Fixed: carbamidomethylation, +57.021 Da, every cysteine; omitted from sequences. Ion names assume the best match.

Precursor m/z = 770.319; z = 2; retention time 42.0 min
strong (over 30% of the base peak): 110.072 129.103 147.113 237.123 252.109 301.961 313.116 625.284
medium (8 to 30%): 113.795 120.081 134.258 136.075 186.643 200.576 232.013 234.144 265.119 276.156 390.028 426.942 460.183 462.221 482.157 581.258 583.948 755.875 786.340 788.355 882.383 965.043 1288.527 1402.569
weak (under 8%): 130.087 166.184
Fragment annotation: 147.113 = y1 | 234.144 = y2 | 581.258 = y4 | 1288.527 = y10 | 1402.569 = y11 | 252.109 = b2 | 482.157 = b4 | 129.103 = y1-H2O | 130.087 = y1-NH3 | 110.072 = immonium H | 136.075 = immonium Y
Peptide: HNDDSQYVW(diox)ESK
Est. probability: 85%
Alternative assignments: other - 15%
Mods: dioxidation on W9 | Formula: C65H90N18O26 | Calculated mass: 1538.6274 Da | Share of listed intensity explained: 39% | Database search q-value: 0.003 | Order not fixed by the main ion series: S5-V8, W9-E10

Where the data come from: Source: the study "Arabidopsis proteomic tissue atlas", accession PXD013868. The sample analysed here came from Arabidopsis thaliana. Experimental condition: strain: Columbia-0; genotype: wild type. Proteolytic enzyme: trypsin. Measured on Q Exactive HF (HCD).